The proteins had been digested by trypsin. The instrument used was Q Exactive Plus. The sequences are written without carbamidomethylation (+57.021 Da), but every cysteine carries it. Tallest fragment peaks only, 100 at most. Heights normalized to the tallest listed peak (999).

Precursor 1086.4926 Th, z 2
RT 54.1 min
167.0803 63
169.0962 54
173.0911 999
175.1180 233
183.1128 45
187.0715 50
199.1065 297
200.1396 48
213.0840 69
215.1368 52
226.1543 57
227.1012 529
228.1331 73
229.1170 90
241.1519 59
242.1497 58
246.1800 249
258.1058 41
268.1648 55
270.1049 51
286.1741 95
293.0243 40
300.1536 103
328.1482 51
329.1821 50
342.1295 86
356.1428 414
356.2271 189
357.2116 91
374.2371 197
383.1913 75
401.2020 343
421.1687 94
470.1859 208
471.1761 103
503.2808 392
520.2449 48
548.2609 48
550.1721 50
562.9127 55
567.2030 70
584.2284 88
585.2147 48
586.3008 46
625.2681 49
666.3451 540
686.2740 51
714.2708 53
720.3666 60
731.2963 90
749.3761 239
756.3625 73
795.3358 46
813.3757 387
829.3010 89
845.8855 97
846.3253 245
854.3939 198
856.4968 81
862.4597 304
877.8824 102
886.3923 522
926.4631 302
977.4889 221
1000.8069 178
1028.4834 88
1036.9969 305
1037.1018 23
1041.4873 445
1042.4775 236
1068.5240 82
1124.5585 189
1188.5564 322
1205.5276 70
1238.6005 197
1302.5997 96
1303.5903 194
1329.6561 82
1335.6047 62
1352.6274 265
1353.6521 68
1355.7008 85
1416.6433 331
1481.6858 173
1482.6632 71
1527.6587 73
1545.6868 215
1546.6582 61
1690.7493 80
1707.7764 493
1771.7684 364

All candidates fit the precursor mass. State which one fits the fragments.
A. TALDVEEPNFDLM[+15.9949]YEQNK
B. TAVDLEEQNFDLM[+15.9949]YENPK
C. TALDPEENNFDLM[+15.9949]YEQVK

C (TALDPEENNFDLM[+15.9949]YEQVK).

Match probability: 99%
Annotated peaks: 246.1800 is y2 | 374.2371 is y3 | 503.2808 is y4 | 666.3451 is y5 | 813.3757 is y6 | 926.4631 is y7 | 1041.4873 is y8 | 1188.5564 is y9 | 1302.5997 is y10 | 1416.6433 is y11 | 1545.6868 is y12 | 1771.7684 is y14 | 886.3923 is y14 2+ | 173.0911 is b2 | 286.1741 is b3 | 401.2020 is b4 | 356.2271 is y3-H2O | 357.2116 is y3-NH3 | 749.3761 is y6-CH4SO | 862.4597 is y7-CH4SO | 977.4889 is y8-CH4SO | 1124.5585 is y9-CH4SO | 1238.6005 is y10-CH4SO | 1481.6858 is y12-CH4SO | 1527.6587 is y12-H2O | 1707.7764 is y14-CH4SO | 854.3939 is y14-CH4SO 2+ | 877.8824 is y14-NH3 2+ | 268.1648 is b3-H2O | 383.1913 is b4-H2O | 199.1065 is int. PE-CO | 200.1396 is int. QV-CO | 213.0840 is int. DP | 227.1012 is int. PE | 228.1331 is int. QV | 229.1170 is int. LD | 258.1058 is int. EQ | 300.1536 is int. ALD | 342.1295 is int. DPE | 356.1428 is int. PEE | 421.1687 is int. YEQ | 470.1859 is int. PEEN | 584.2284 is int. PEENN | 731.2963 is int. PEENNF